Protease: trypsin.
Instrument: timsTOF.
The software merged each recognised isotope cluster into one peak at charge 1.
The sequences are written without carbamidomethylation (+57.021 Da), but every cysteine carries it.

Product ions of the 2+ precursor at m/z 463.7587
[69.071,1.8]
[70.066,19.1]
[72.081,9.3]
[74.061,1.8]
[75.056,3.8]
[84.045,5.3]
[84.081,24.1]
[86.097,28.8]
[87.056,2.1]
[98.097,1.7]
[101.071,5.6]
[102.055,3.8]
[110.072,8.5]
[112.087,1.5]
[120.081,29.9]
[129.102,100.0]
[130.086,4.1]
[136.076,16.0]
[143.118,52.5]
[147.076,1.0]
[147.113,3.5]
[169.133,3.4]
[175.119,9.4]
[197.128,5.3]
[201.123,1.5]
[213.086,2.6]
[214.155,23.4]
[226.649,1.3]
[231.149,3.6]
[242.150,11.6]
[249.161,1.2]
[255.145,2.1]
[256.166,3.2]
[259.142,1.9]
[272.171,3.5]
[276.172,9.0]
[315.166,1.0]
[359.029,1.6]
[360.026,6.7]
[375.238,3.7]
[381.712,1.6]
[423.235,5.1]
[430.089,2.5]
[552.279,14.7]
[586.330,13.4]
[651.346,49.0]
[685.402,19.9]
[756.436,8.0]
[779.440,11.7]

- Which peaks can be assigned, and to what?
  y1 +R = 175.119, y3 +TF = 423.235, y4 +E = 552.279, y5 +V = 651.346, y6 +K = 779.440, b2 +FK = 276.172, b3 +V = 375.238, y6-NH3²⁺ = 381.712, b2-NH3 = 259.142, imm V = 72.081, imm T = 74.061, imm E-H2O = 84.045, imm K-NH3 = 84.081, imm E = 102.055, imm R-NH3 = 112.087, imm F = 120.081

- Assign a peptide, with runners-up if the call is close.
  FKVETFR
Confidence: 0.98
Alternatives: none in contention

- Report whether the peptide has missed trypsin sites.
  Count: 1. Location: after K2.

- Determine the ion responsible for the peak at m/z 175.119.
  What appears at m/z 175.119 is y1, namely the last residue (R), charge 1+.

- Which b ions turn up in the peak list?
  b2 and b3.

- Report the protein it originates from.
  Phosphatidylethanolamine-binding protein 1 (Pebp1, P70296), residues 149 to 155.